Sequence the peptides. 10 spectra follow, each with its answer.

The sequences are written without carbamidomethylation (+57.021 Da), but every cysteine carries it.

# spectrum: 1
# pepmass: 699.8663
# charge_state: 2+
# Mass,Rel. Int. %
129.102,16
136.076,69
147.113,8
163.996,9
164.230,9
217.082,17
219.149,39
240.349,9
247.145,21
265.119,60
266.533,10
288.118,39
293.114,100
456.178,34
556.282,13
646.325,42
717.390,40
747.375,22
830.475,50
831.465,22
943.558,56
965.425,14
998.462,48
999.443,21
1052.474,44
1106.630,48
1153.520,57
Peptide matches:
#1 YEYLLDQAQKK | 0.99
Modifications: none
Formula: C64H99N15O20
Explained intensity: 52%
Precursor neutral mass: 1397.718 Da
Order not shown by the fragments: Y1-E2, D6-K10
Ions assigned: 129.102 = y1-18, 136.076 = immonium Y, 147.113 = y1, 265.119 = a2, 293.114 = b2, 456.178 = b3, 717.390 = y6, 830.475 = y7, 943.558 = y8, 1106.630 = y9

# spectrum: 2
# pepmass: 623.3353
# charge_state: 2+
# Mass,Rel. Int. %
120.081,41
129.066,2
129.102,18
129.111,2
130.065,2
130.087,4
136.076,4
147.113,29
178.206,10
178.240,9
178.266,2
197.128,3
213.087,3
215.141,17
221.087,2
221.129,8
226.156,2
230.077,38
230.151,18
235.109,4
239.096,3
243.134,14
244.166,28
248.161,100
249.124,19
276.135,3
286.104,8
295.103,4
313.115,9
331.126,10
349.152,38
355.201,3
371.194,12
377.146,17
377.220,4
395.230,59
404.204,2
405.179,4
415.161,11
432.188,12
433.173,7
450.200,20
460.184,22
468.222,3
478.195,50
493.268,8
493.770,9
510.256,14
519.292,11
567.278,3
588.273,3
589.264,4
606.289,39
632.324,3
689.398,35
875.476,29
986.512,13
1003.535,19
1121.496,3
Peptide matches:
#1 LEQWGLFQPK | 0.99
Modifications: none
Formula: C60H88N14O15
Explained intensity: 31%
Precursor neutral mass: 1244.656 Da
Order not shown by the fragments: L1-E2, G5-L6, F7-Q8
Ions assigned: 120.081 = immonium F, 129.102 = y1-18, 130.087 = y1-17, 147.113 = y1, 215.141 = a2, 226.156 = y2-18, 243.134 = b2, 244.166 = y2, 355.201 = y3-17, 371.194 = b3, 519.292 = y4, 689.398 = y6, 875.476 = y7, 986.512 = y8-17, 1003.535 = y8

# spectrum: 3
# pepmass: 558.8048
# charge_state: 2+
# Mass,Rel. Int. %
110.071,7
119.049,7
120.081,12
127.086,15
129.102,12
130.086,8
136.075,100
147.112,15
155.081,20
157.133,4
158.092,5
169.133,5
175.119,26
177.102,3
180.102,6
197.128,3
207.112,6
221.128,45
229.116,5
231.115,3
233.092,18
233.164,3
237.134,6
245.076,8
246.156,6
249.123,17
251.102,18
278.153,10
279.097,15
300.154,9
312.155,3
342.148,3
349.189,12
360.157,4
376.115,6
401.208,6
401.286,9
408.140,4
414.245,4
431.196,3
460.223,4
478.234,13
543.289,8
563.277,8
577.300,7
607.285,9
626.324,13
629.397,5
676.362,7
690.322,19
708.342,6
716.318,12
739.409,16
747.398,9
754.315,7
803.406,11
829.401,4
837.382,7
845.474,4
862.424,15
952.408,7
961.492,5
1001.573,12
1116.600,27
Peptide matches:
#1 DRTDLDIIR | 0.90
Modifications: none
Formula: C46H81N15O17
Explained intensity: 15%
Precursor neutral mass: 1115.595 Da
Order not shown by the fragments: T3-D4, L5-D6
Ions assigned: 158.092 = y1-17, 175.119 = y1, 401.286 = y3, 629.397 = y5, 716.318 = b6, 829.401 = b7, 845.474 = y7, 1001.573 = y8, 1116.600 = precursor

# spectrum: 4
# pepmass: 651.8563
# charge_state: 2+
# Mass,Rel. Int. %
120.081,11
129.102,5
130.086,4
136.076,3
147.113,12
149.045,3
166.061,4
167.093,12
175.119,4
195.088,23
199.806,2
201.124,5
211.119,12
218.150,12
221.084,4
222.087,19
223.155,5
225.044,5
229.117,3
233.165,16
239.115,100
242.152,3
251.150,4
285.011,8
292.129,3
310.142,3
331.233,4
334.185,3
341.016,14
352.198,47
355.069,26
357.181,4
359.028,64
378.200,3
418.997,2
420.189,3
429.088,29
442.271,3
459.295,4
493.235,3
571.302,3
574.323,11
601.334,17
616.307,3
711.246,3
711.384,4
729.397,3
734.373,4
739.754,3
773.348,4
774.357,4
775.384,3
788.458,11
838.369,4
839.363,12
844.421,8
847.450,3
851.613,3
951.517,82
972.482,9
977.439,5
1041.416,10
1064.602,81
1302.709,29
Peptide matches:
#1 THIYTLDQLAK | 0.99
Modifications: none
Formula: C59H95N15O18
Explained intensity: 61%
Precursor neutral mass: 1301.698 Da
Order not shown by the fragments: none
Ions assigned: 129.102 = y1-18, 130.086 = y1-17, 136.076 = immonium Y, 147.113 = y1, 201.124 = y2-17, 211.119 = a2, 218.150 = y2, 223.155 = int. HI-28, 229.117 = int. LD, 239.115 = b2, 242.152 = int. QL, 251.150 = int. HI, 331.233 = y3, 334.185 = b3-18, 352.198 = b3, 378.200 = int. IYT, 442.271 = y4-17, 459.295 = y4, 493.235 = int. YTLD, 574.323 = y5, 601.334 = y10^2+, 616.307 = b5, 711.384 = b6-18, 729.397 = b6, 788.458 = y7, 844.421 = b7, 951.517 = y8, 972.482 = b8, 1064.602 = y9, 1302.709 = precursor

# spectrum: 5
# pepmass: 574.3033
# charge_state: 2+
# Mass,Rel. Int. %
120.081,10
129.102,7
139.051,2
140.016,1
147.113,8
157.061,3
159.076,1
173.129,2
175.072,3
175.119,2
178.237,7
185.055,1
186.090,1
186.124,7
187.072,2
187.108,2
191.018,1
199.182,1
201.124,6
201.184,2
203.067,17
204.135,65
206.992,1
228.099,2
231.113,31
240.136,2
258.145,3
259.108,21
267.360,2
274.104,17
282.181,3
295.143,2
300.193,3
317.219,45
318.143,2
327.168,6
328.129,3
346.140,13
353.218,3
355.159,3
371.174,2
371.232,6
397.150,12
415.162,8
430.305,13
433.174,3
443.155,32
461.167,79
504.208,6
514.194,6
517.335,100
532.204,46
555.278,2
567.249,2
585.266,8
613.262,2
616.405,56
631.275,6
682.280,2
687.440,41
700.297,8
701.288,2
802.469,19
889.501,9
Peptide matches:
#1 (-17.03)-QFSDAVSIIGK | 0.99
Modifications: cyclisation to pyroglutamate on the N-terminus
Formula: C52H82N12O17
Explained intensity: 90%
Precursor neutral mass: 1146.592 Da
Order not shown by the fragments: Q1-F2
Ions assigned: 120.081 = immonium F, 129.102 = y1-18, 147.113 = y1, 159.076 = int. DA-28, 173.129 = int. SI-28, 175.072 = int. SD-28, 185.055 = int. SD-18, 186.124 = y2-18, 187.072 = int. DA, 187.108 = y2-17, 201.124 = int. SI, 203.067 = int. SD, 204.135 = y2, 231.113 = a2, 240.136 = int. AVS-18, 258.145 = int. AVS, 259.108 = b2, 274.104 = int. SDA, 300.193 = y3-17, 317.219 = y3, 318.143 = a3, 328.129 = b3-18, 346.140 = b3, 371.232 = int. AVSI, 430.305 = y4, 433.174 = a4, 443.155 = b4-18, 461.167 = b4, 504.208 = a5, 514.194 = b5-18, 517.335 = y5, 532.204 = b5, 613.262 = b6-18, 616.405 = y6, 631.275 = b6, 687.440 = y7, 700.297 = b7-18, 802.469 = y8, 889.501 = y9

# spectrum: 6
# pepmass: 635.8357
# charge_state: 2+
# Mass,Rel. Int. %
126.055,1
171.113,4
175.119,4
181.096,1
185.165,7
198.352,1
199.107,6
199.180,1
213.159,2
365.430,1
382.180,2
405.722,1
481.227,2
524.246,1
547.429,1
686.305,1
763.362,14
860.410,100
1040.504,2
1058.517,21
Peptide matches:
#1 VIPTPPSTTSDR | 0.90
Modifications: none
Formula: C54H91N15O20
Explained intensity: 94%
Precursor neutral mass: 1269.657 Da
Order not shown by the fragments: V1-I2, P6-D11
Ions assigned: 171.113 = int. PT-28, 175.119 = y1, 181.096 = int. PT-18, 185.165 = a2, 199.107 = int. PT, 213.159 = b2, 382.180 = y7^2+, 481.227 = y9^2+, 763.362 = y7, 860.410 = y8, 1040.504 = y10-18, 1058.517 = y10

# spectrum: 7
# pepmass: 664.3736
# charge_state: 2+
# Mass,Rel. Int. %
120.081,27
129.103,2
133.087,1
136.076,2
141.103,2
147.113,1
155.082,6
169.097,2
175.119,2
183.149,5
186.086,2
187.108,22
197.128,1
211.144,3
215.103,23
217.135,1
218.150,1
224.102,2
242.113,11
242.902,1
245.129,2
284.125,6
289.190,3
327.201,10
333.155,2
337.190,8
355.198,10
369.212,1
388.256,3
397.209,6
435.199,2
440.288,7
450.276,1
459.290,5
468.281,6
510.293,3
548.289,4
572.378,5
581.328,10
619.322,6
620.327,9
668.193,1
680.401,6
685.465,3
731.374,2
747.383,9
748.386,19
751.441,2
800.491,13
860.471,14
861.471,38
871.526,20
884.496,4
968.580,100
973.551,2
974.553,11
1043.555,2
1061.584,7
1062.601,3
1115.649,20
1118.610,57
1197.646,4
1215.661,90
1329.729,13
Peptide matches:
#1 IPGSILQALMER | 0.90
Modifications: none
Formula: C58H102N16O17S
Explained intensity: 14%
Protein's organism: Trichoplusia ni
Precursor neutral mass: 1326.733 Da
Order not shown by the fragments: I1-P2, G3-S4, M10-E11
Ions assigned: 175.119 = y1, 183.149 = a2, 211.144 = b2, 327.201 = a4, 337.190 = b4-18, 355.198 = b4, 435.199 = y3, 440.288 = a5, 450.276 = b5-18, 468.281 = b5, 548.289 = y4, 619.322 = y5, 747.383 = y6, 860.471 = y7, 973.551 = y8, 1043.555 = y9-17, 1197.646 = y11-17

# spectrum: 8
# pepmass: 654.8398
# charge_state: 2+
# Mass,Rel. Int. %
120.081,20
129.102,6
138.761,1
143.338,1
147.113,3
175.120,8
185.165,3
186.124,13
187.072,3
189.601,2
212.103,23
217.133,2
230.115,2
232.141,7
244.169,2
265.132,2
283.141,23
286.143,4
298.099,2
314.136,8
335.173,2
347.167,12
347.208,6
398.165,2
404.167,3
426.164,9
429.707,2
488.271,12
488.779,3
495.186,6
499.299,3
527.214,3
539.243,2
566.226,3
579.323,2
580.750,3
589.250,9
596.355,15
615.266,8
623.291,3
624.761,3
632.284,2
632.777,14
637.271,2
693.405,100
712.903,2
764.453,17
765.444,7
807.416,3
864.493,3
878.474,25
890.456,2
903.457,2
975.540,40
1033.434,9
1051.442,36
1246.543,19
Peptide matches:
#1 DAFPNAPPPNIR | 0.99
Modifications: none
Formula: C59H89N17O17
Explained intensity: 56%
Protein's organism: Trichoplusia ni
Precursor neutral mass: 1307.665 Da
Order not shown by the fragments: D1-A2, P9-I11
Ions assigned: 120.081 = immonium F, 175.120 = y1, 187.072 = b2, 212.103 = int. PN, 283.141 = int. PNA, 347.208 = y6^2+, 488.271 = y9^2+, 499.299 = y4, 579.323 = y5-17, 596.355 = y5, 693.405 = y6, 764.453 = y7, 878.474 = y8, 975.540 = y9

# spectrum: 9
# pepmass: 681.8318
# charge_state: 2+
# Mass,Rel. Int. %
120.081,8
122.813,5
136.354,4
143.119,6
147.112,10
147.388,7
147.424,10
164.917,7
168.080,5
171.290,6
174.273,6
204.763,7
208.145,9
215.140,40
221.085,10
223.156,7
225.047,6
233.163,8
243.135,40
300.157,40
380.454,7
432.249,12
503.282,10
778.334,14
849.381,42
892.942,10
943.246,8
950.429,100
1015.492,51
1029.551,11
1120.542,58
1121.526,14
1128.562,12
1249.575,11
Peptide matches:
#1 LEGLTACDAEGVK | 0.99
Modifications: only the fixed ones
Formula: C56H95N15O22S
Explained intensity: 63%
Protein's organism: Trichoplusia ni
Precursor neutral mass: 1361.649 Da
Order not shown by the fragments: C7-D8, E10-V12
Ions assigned: 147.112 = y1, 215.140 = a2, 243.135 = b2, 300.157 = b3, 432.249 = y4, 503.282 = y5, 778.334 = y7, 849.381 = y8, 950.429 = y9, 1120.542 = y11, 1249.575 = y12

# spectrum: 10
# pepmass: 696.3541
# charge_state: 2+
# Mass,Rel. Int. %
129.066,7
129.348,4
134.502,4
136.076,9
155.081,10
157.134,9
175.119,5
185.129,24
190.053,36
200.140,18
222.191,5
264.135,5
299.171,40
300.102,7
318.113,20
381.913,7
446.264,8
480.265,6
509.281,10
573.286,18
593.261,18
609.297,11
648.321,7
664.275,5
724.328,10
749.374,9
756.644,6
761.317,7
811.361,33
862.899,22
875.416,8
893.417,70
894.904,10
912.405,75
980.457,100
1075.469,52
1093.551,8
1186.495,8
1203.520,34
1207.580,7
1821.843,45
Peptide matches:
#1 LANLSGSTSDGLEK | 0.99
Modifications: none
Formula: C57H98N16O24
Explained intensity: 36%
Protein's organism: Trichoplusia ni
Precursor neutral mass: 1390.694 Da
Order not shown by the fragments: L1-A2, G6-S7, S9-D10, G11-K14
Ions assigned: 157.134 = a2, 185.129 = b2, 299.171 = b3, 446.264 = y4, 648.321 = y6, 749.374 = y7, 875.416 = y9-18, 893.417 = y9, 980.457 = y10, 1093.551 = y11, 1207.580 = y12

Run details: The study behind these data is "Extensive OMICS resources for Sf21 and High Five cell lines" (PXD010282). The study's record names Spodoptera frugiperda and Trichoplusia ni. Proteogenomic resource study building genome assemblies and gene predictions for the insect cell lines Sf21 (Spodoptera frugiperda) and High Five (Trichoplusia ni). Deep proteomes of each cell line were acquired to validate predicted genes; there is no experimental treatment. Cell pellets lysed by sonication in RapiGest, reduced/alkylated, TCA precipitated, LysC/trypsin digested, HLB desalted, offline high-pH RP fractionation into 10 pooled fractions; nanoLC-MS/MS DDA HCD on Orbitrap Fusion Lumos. Protein digestion was performed with trypsin. Peaks come from MaxQuant's processed lists, in which most multiply charged fragments are given as 1+.